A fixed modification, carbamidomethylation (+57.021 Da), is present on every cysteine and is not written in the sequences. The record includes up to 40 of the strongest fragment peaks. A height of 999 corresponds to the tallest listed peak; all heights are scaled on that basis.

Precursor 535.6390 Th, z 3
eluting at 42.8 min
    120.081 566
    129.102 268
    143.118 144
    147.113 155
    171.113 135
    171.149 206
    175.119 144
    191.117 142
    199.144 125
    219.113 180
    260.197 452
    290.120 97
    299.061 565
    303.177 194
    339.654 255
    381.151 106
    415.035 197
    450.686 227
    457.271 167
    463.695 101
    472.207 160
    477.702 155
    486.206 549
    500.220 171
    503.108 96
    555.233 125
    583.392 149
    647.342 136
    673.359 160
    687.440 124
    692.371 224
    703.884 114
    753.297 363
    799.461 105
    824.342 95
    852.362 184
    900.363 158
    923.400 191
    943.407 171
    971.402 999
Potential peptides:
1. VVIHQDPEALKDIK	fairly confident, 90%
PTMs: none
Elemental formula: C72H121N19O22
Error: +1.1 ppm
Matched intensity: 26%
Protein match: Isoleucine--tRNA ligase, cytoplasmic (IARS1, P41252)
Taxon: Homo sapiens
Neutral mass: 1603.895 Da
Order taken from the database: H4-D6, P7-E8, A9-D12
Fragment assignments:
- y2, 260.197
- y1-H2O, 129.102
- b6, 692.371
- a2, 171.149
- y8++, 457.271
- b12++, 673.359
- y1, 147.113
- y11++, 647.342
- b2, 199.144
- y6, 687.440
- y12++, 703.884
- HQD internal, 381.151
- y7-NH3, 799.461

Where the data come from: The sample was obtained from Homo sapiens. Fragmentation was done with HCD.